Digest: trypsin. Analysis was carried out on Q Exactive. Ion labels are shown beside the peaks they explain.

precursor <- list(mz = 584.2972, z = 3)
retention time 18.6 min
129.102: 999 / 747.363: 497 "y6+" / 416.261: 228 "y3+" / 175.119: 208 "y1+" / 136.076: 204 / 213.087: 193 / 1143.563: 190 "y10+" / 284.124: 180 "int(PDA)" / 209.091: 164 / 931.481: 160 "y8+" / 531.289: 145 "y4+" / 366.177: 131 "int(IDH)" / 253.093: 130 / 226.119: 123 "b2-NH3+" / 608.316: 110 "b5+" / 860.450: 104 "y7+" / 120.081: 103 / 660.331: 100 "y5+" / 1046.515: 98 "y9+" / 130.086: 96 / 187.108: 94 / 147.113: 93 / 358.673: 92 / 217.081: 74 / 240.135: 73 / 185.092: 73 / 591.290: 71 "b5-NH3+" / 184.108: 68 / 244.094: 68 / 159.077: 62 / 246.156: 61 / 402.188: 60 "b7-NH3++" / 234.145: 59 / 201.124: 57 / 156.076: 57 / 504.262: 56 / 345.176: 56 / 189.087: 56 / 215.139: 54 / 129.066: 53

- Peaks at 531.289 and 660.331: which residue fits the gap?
  The gap is 129.042, which matches glutamate (E), residue mass 129.043.

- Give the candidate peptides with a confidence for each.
  1. NKIDHPDAISEDQLR (secure)

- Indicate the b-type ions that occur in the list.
  b5.

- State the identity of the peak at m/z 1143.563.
  The peak at m/z 1143.563 is assigned to y10+, which represents the last 10 residues (PDAISEDQLR), charge 1+.

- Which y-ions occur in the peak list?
  y1, y3, y4, y5, y6, y7, y8, y9 and y10.